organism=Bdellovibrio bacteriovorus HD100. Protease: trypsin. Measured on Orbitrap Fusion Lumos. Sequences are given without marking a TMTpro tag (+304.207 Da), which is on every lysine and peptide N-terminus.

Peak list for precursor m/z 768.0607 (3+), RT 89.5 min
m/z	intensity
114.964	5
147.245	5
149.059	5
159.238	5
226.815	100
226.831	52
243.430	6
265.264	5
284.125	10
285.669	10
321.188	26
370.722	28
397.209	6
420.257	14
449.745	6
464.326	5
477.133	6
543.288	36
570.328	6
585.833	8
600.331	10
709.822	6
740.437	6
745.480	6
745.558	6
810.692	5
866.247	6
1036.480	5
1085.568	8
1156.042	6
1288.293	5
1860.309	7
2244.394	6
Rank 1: HQAVVMDLPEGLFDIENA
Chance of being right: 85%
Other candidates: HQAVVMDLPEGLFDLENA, 5%
The I/L forms fit the peaks equally well.
Formula: C96[13C]7H161N23[15N]2O32S | Precursor error: -1.4 ppm | Explained intensity: 35% | Backbone bonds with an ion: 5 of 17 | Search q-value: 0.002 | Order not shown by the fragments: H1-Q2, M6-D7, L8-A18
Assignments for the leading candidate: 284.125 internal-PEG | 285.669 b2^2 | 321.188 b3^2 | 370.722 b4^2 | 397.209 internal-LPEG | 420.257 b5^2 | 543.288 b7^2 | 570.328 b2 | 740.437 b4 | 1085.568 b7